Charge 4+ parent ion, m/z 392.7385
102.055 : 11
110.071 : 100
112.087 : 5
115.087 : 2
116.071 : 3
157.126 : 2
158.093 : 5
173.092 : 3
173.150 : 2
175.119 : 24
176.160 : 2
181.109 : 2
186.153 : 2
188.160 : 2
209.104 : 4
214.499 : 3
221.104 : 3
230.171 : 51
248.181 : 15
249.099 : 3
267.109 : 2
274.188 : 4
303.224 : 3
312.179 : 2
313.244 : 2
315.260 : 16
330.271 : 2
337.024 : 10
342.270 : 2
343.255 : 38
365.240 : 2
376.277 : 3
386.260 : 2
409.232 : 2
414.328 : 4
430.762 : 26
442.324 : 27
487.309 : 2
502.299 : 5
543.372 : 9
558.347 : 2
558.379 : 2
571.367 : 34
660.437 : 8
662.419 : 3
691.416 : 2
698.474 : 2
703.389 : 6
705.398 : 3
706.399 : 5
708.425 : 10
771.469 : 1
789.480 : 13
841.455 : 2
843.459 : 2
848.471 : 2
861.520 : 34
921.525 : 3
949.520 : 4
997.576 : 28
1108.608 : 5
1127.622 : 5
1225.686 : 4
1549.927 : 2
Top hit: [TMT6plex]-IVEHAEK[TMT6plex]QR (high)
Calculated mass: 1566.9248 Da | Protein: Elongation factor-like GTPase 1 (EFL1, Q7Z2Z2) | Protein positions: 1106-1114 | Organism: Homo sapiens | Precursor neutral mass: 1566.925 Da | Order not fixed by the main ion series: K7-Q8
Annotated peaks:
y1	175.119
y3	660.437
y4	789.480
y5²⁺	430.762
y6	997.576
y8	1225.686
y8³⁺	409.232
b1	343.255
b2	442.324
b3	571.367
b4	708.425
y1-NH3	158.093
y4-H2O	771.469
y7-H2O	1108.608
a1	315.260
a2	414.328
a3	543.372
internal-HA-CO	181.109
internal-HA	209.104
internal-EH-H2O	249.099
internal-EH	267.109
internal-EK[TMT6plex]	487.309
internal-AEK[TMT6plex]	558.347
imm E	102.055
imm H	110.071
imm R-NH3	112.087
whole tag	230.171

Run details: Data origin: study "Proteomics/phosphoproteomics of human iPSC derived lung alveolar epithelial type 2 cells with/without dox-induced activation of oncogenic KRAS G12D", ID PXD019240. organism=Homo sapiens. Experimental condition: strain: iPSC line with NKX2-1 GFP and SFTPC tdTomato reporters; material: iPSC-derived alveolar epithelial type 2 cells; genotype: doxycycline-inducible KRAS G12D in AAVS1; extract: whole proteome; tmt mix: doxycycline vs vehicle. Digestion protease: trypsin. Acquisition instrument: Q Exactive HF-X. Where isotope peaks gave a fragment's charge, it was converted to its singly charged m/z.